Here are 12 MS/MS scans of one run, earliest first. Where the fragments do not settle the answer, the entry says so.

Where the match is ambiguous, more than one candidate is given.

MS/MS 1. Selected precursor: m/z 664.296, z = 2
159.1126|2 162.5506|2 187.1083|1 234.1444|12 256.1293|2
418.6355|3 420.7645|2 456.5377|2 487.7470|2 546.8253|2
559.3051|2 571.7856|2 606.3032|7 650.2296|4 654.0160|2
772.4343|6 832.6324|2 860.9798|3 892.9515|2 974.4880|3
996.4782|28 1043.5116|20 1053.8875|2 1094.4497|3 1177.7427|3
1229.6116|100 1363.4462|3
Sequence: SVS(+79.97)SDGRPLDSK
Reliability: very high, 98%
Molecular formula: C50H87N16O24P
Peaks accounted for: 159.1126 a2 | 187.1083 b2 | 234.1444 y2 | 256.1293 b3-H3PO4 | 487.7470 y9^2 | 559.3051 y5 | 571.7856 y11-H3PO4^2 | 772.4343 y7 | 974.4880 y9 | 996.4782 b10-H3PO4 | 1043.5116 y10-H3PO4 | 1094.4497 b10

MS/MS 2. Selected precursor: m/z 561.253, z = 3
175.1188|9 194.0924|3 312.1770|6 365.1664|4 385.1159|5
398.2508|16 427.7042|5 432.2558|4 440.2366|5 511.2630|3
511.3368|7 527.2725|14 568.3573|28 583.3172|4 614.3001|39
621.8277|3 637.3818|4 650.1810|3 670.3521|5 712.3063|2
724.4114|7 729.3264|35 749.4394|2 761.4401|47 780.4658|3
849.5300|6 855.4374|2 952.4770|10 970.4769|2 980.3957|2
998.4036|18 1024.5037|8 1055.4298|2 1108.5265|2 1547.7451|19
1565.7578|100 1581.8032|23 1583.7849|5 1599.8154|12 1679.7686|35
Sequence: RLQLGS(+79.97)SMDSSQHR
Reliability: moderate, 65%
Also possible: RLQLGSS(+79.97)MDSSQHR (very low, 35%)
Peaks accounted for (top candidate): 175.1188 y1 | 312.1770 y2 | 365.1664 y6^2 | 398.2508 b3 | 440.2366 y3 | 511.3368 b4 | 527.2725 y4 | 568.3573 b5 | 614.3001 y5 | 637.3818 b6-H3PO4 | 712.3063 y6-NH3 | 724.4114 b7-H3PO4 | 729.3264 y6 | 970.4769 b9-H3PO4

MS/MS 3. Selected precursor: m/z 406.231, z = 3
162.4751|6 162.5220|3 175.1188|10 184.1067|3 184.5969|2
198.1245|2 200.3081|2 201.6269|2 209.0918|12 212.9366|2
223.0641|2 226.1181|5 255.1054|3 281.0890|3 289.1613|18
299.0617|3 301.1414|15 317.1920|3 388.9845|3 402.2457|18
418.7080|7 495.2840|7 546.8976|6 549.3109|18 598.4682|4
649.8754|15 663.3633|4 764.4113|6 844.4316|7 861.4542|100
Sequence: LNKPTNFINR
Reliability: very high, 99%
Molecular formula: C54H89N17O15
Peaks accounted for: 175.1188 y1 | 201.6269 y3^2 | 289.1613 y2 | 402.2457 y3 | 495.2840 y8^2 | 549.3109 y4 | 663.3633 y5 | 764.4113 y6 | 844.4316 y7-NH3 | 861.4542 y7

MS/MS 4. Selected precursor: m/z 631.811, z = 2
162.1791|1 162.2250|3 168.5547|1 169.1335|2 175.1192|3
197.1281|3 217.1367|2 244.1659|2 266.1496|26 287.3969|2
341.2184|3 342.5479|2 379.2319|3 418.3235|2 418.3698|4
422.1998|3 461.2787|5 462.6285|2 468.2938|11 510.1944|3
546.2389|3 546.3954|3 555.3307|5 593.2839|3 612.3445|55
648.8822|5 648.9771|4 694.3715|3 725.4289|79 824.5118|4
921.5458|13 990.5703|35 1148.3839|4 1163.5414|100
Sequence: SSS(+79.97)PVIGSPPVR
Reliability: high, 90%
Molecular formula: C51H88N15O20P
Peaks accounted for: 169.1335 internal-PV-CO | 175.1192 y1 | 197.1281 internal-PV | 461.2787 y9^2 | 468.2938 y4 | 555.3307 y5 | 612.3445 y6 | 725.4289 y7 | 824.5118 y8 | 921.5458 y9 | 990.5703 y10-H3PO4

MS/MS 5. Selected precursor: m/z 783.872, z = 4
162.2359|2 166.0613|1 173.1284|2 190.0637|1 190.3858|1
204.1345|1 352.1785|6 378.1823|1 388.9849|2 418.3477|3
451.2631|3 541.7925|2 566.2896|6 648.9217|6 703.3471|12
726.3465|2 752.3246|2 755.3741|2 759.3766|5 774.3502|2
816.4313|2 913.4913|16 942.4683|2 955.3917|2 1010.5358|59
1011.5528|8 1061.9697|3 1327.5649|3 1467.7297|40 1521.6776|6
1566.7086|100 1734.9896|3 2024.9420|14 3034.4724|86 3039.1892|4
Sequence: S(+79.97)LKRPNADSDEEEDKGSIAPPIHDIYR
Reliability: very low, 25%
Also possible: SLKRPNADSDEEEDKGS(+79.97)IAPPIHDIYR (very low, 20%); SLKRPNADS(+79.97)DEEEDKGSIAPPIHDIYR (very low, 15%)
Peaks accounted for (top candidate): 352.1785 y5^2 | 451.2631 y3 | 566.2896 y4 | 703.3471 y5 | 759.3766 prec-H3PO4^4 | 816.4313 y6 | 913.4913 y7 | 1010.5358 y8 | 1061.9697 b19^2 | 2024.9420 b19-H3PO4

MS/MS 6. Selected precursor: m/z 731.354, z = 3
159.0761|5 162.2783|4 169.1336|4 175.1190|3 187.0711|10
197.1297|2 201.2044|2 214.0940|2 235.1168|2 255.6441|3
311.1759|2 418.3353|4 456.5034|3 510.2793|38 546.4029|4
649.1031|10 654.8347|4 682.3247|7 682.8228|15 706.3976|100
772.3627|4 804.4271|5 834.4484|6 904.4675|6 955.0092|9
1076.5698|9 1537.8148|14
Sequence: GETSLS(+79.97)PQHVELQPVPHTR
Reliability: low, 50%
Also possible: GETS(+79.97)LSPQHVELQPVPHTR (very low, 30%); GET(+79.97)SLSPQHVELQPVPHTR (very low, 15%)
Peaks accounted for (top candidate): 159.0761 a2 | 169.1336 internal-PV-CO | 175.1190 y1 | 187.0711 b2 | 197.1297 internal-PV | 235.1168 internal-PH | 255.6441 y4^2 | 510.2793 y4 | 706.3976 y6 | 834.4484 y7 | 1076.5698 y9 | 1537.8148 y13

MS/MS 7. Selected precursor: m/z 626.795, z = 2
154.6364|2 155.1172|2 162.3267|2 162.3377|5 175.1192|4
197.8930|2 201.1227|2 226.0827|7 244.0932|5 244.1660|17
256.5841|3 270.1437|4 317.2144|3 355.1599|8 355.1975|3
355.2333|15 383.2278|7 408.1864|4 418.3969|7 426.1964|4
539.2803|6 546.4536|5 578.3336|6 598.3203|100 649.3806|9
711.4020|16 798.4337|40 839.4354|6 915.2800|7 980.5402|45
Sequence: SSS(+79.97)LSLPQEPK
Reliability: low, 55%
Also possible: SS(+79.97)SLSLPQEPK (very low, 20%); S(+79.97)SSLSLPQEPK (very low, 20%)
Peaks accounted for (top candidate): 201.1227 internal-LS | 244.0932 b3-H3PO4 | 244.1660 y2 | 355.1599 internal-PQE | 355.1975 y3-H2O | 598.3203 y5 | 711.4020 y6 | 798.4337 y7 | 980.5402 y9-H3PO4

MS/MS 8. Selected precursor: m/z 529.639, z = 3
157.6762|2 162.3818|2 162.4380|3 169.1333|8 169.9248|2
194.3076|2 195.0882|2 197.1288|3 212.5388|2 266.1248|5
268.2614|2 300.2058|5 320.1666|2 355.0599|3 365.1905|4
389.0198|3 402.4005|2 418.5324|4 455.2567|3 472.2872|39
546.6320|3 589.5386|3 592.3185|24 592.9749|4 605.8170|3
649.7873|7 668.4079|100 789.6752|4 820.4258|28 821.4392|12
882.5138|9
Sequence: GHAVNLLDVPVPVTR
Reliability: very high, 99%
Molecular formula: C71H119N21O20
Peaks accounted for: 169.1333 internal-VP-CO | 195.0882 b2 | 197.1288 internal-VP | 266.1248 b3 | 365.1905 b4 | 455.2567 y4-NH3 | 472.2872 y4 | 592.3185 b6 | 668.4079 y6 | 820.4258 b8 | 882.5138 y8

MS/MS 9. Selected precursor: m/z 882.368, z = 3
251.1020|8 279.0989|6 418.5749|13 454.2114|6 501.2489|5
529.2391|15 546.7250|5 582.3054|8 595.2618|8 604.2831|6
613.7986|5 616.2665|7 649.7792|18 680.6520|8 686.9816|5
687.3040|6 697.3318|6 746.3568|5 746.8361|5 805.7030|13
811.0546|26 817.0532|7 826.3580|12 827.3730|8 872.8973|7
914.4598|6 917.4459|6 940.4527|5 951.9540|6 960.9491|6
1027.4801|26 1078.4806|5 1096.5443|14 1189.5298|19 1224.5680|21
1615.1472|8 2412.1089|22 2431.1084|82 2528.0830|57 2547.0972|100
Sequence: DYLHSAGTIS(+79.97)PTSS(+79.97)LEEDKC(+57.02)FK
Reliability: low, 40%
Also possible: DYLHSAGTIS(+79.97)PTS(+79.97)SLEEDKC(+57.02)FK (very low, 20%); DYLHSAGT(+79.97)ISPTSS(+79.97)LEEDKC(+57.02)FK (very low, 10%); DYLHSAGTIS(+79.97)PT(+79.97)SSLEEDKC(+57.02)FK (very low, 5%)
Peaks accounted for (top candidate): 251.1020 a2 | 279.0989 b2 | 454.2114 y3 | 529.2391 b4 | 582.3054 y4 | 616.2665 b5 | 687.3040 b6 | 697.3318 y5 | 827.3730 b8-H2O | 940.4527 b9-H2O | 1027.4801 b10-H3PO4 | 1078.4806 y19-H3PO4^2

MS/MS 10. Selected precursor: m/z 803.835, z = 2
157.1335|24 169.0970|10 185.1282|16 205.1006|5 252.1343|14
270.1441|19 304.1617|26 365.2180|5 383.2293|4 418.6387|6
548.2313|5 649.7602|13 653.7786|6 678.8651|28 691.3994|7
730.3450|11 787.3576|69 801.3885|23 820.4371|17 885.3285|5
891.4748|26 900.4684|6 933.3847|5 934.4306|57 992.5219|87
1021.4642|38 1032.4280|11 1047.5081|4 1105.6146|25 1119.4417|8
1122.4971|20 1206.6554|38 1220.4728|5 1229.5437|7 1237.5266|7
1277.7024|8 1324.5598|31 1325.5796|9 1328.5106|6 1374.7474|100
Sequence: ALSDTSFGS(+79.97)LEDER
Reliability: very high, 99%
Molecular formula: C63H100N17O30P
Peaks accounted for: 157.1335 a2 | 185.1282 b2 | 304.1617 y2 | 548.2313 y4 | 730.3450 y6-H3PO4 | 787.3576 y7-H3PO4 | 885.3285 y7 | 934.4306 y8-H3PO4 | 1021.4642 y9-H3PO4 | 1119.4417 y9 | 1122.4971 y10-H3PO4 | 1220.4728 y10 | 1237.5266 y11-H3PO4 | 1324.5598 y12-H3PO4

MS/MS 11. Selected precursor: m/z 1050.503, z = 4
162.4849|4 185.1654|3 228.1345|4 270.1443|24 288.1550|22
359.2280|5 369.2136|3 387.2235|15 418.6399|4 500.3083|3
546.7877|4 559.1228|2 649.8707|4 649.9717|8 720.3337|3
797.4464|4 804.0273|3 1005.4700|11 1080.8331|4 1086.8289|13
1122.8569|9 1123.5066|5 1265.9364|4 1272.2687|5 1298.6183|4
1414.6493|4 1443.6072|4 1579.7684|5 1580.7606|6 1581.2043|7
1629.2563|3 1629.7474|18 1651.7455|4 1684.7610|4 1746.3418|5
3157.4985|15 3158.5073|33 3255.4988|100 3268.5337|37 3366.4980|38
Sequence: SSLVLDTVQPVTQTDATQGKDYLHSAGTIS(+79.97)PTSSLEEDK
Reliability: low, 50%
Peaks accounted for: 270.1443 b3-H2O | 288.1550 b3 | 359.2280 a4 | 369.2136 b4-H2O | 387.2235 b4 | 500.3083 b5 | 720.3337 y6 | 797.4464 b8-H2O | 1005.4700 y9 | 1443.6072 y13 | 1579.7684 y30-H3PO4^2 | 3158.5073 y30-H3PO4 | 3366.4980 y31-H2O

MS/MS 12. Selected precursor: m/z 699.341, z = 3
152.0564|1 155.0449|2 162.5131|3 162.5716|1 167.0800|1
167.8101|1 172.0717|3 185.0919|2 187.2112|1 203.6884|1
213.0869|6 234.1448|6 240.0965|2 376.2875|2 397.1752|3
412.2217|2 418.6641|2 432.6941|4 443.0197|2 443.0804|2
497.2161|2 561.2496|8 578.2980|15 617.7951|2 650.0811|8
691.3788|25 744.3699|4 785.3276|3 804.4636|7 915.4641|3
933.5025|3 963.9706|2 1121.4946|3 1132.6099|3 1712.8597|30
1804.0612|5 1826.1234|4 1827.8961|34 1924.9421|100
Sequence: GNPDGGLSHEAEQLLC(+57.02)ALSK
Reliability: high, 90%
Molecular formula: C87H142N26O32S
Peaks accounted for: 155.0449 b2-NH3 | 172.0717 b2 | 185.0919 internal-PD-CO | 213.0869 internal-PD | 234.1448 y2 | 578.2980 y5 | 691.3788 y6 | 804.4636 y7 | 1132.6099 y10 | 1712.8597 y16 | 1827.8961 y17 | 1924.9421 y18

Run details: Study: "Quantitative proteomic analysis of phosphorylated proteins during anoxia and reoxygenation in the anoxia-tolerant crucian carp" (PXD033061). The sample originates from Carassius carassius. Experimental condition: material: brain; extract: phosphopeptides (TiO2 enrichment). Protease for the digest: trypsin. Data acquired on Q Exactive.